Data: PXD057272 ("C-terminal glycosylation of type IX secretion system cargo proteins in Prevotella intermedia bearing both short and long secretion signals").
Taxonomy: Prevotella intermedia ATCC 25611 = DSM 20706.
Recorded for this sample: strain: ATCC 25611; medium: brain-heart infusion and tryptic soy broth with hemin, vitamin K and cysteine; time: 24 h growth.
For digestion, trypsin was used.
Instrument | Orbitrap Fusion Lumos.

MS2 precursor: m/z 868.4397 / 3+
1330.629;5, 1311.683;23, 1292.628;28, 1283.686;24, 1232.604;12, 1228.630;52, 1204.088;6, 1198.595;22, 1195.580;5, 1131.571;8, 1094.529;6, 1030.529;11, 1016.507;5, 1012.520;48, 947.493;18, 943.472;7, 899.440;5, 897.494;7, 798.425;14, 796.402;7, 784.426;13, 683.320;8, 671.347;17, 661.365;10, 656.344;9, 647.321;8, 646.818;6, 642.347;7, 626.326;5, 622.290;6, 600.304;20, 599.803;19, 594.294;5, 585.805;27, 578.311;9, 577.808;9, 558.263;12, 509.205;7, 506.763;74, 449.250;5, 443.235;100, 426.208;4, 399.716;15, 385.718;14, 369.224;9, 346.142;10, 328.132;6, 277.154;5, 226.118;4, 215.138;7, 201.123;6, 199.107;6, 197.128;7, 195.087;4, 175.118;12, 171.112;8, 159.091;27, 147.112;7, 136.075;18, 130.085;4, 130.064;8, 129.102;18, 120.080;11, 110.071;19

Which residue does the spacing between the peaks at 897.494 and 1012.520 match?
The separation is 115.026, consistent with aspartate (D) at residue mass 115.027.

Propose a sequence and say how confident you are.
IDRLYHVDWIPTM(ox)YLIDPNGR, probability 0.99

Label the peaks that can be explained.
{"imm(H)": 110.071, "imm(Y)": 136.075, "imm(W)": 159.091, "int. PT-CO": 171.112, "y1+": 175.118, "int. PT": 199.107, "a2+": 201.123, "int. LY": 277.154, "int. PTM(ox)-H2O": 328.132, "int. PTM(ox)": 346.142, "b6++": 399.716, "y4-NH3+": 426.208, "y4+": 443.235, "b7++": 449.250, "b8++": 506.763, "int. PTM(ox)Y": 509.205, "y5+": 558.263, "b9++": 599.803, "b9++ isotope": 600.304, "int. PTM(ox)YL": 622.290, "y11++": 646.818, "y11++ isotope": 647.321, "b10++": 656.344, "b5+": 661.365, "y6+": 671.347, "y7+": 784.426, "y13++": 796.402, "b6+": 798.425, "b7+": 897.494, "y8+": 947.493, "b8+": 1012.520, "y9-CH4SO+": 1030.529, "y9+": 1094.529, "y10-CH4SO+": 1131.571, "y10+": 1195.580, "b9+": 1198.595, "y11-CH4SO+": 1228.630, "a10+": 1283.686, "y11+": 1292.628, "b10+": 1311.683}

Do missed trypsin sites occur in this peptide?
1 skipped, after R3.

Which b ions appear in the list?
b5, b6, b7, b8, b9 and b10.

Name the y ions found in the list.
y1, y4, y5, y6, y7, y8, y9, y10, y11 and y13.

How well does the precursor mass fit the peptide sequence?
The calculated m/z comes out at 868.4407, for an error of -1.1 ppm.